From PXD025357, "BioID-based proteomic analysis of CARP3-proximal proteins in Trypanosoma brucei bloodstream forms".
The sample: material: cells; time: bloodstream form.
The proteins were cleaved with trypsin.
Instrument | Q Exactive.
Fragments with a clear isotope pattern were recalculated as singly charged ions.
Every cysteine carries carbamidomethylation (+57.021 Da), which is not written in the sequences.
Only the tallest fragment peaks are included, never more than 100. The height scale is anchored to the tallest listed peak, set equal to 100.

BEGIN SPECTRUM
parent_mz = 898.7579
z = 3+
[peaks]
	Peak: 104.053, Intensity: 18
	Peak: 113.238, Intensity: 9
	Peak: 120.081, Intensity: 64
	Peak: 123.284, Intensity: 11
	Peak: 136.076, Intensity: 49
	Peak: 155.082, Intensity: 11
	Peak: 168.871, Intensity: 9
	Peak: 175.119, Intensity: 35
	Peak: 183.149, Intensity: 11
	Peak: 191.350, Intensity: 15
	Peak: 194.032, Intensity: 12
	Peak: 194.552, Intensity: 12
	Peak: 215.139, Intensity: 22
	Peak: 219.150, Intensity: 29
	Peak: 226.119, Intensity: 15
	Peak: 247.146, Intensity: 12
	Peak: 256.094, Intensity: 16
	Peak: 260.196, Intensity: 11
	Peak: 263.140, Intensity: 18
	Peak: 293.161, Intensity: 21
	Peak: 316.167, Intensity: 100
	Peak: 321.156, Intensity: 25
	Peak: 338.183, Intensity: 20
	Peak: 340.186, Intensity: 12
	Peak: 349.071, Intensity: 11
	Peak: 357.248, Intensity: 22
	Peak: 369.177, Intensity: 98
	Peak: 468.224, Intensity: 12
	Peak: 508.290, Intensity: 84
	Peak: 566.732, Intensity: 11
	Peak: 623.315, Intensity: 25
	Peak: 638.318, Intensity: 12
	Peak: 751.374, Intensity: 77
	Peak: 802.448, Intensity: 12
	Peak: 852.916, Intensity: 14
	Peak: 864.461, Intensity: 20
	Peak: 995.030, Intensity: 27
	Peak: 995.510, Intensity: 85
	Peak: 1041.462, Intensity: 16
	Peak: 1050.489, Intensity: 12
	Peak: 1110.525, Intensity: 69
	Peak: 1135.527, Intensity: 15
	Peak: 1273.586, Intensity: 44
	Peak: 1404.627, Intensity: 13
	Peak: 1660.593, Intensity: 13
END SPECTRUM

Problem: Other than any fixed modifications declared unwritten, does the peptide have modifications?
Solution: No, nothing to report.

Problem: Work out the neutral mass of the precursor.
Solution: 2693.252 Da, from (m/z − 1.00728) × 3.

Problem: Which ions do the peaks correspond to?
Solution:
- Imm-M, 104.05
- Imm-F, 120.08
- Imm-Y, 136.08
- int(PG), 155.08
- y1, 175.12
- a2, 219.15
- int(PQ), 226.12
- b2, 247.15
- int(VY), 263.14
- b3-H2O, 316.17
- y2-NH3, 321.16
- y2, 338.18
- int(PGVD), 369.18
- y4, 508.29
- y5, 623.32
- y6, 751.37
- y7, 864.46
- y8, 995.51
- y18-NH3++, 1041.46
- y9, 1110.53
- y10, 1273.59
- y11, 1404.63

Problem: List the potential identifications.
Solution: VFSVYPGVDPQTMYDMLQDGLYR (confidence 99%)

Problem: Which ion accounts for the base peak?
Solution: m/z 316.167: b3-H2O, the first 3 residues (VFS), charge 1+ after loss of water.